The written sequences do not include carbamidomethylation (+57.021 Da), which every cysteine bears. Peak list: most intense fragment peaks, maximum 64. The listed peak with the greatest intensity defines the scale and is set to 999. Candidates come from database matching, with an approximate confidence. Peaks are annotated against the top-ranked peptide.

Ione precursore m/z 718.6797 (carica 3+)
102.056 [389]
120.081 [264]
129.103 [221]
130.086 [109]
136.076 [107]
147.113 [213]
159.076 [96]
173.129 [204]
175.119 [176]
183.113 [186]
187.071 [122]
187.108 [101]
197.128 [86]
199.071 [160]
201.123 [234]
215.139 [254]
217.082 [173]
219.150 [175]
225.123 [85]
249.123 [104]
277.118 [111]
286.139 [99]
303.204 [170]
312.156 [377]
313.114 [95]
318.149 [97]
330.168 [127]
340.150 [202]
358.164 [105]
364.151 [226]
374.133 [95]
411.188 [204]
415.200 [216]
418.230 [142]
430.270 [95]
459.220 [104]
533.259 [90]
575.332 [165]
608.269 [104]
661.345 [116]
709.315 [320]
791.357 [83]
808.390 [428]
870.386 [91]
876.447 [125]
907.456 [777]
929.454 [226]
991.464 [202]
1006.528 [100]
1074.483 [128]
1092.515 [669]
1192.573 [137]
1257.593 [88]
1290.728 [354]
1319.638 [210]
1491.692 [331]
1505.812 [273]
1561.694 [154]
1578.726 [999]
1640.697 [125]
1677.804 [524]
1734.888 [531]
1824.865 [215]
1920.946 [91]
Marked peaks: 147.113 = y1 +K, 303.204 = y3 +GV, 418.230 = y4 +D, 533.259 = y5 +D, 661.345 = y6 +K, 876.447 = y8 +NT, 991.464 = y9 +D, 1092.515 = y10 +T, 1319.638 = y12 +NI, 1491.692 = y14 +GD, 1578.726 = y15 +S, 1677.804 = y16 +V, 1824.865 = y17 +F, 201.123 = b2 +LS, 330.168 = b3 +E, 129.103 = y1-18, 130.086 = y1-17, 709.315 = y13-17^2, 1561.694 = y15-17, 183.113 = b2-18, 312.156 = b3-18, 459.220 = b4-18, 173.129 = a2, 187.108 = VS internal, 197.128 = IT-18 internal, 199.071 = SE-18 internal, 215.139 = IT internal, 217.082 = SE internal, 249.123 = EF-28 internal, 277.118 = EF internal, 364.151 = SEF internal, 374.133 = SGDN internal, 102.056 = imm. E, 120.081 = imm. F
Peptide call: LSEFVSGDNITDNTKDDGVK
Probability: 99%
Other candidates: none
Molecular formula: C90H144N24O37; Calculated monoisotopic mass: 2153.0124 Da; Intensity explained: 59%; Cleavages seen: 14 of 19; Protein match: Intraflagellar transport protein 140 (Tb10.61.2260, Q388F5); Order taken from the database: L1-S2, G7-D8, N9-I10, N13-T14, G18-V19

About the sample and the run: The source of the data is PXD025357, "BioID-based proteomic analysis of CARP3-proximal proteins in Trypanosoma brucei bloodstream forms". The sample was prepared from Trypanosoma brucei. The study asks which proteins lie close to the flagellar tip protein CARP3, which is needed for social motility and tsetse fly salivary gland colonization in Trypanosoma brucei. Sample details: material: cells; time: bloodstream form. Proteolytic enzyme: trypsin. Instrument of acquisition: Q Exactive. The software merged each recognised isotope cluster into one peak at charge 1.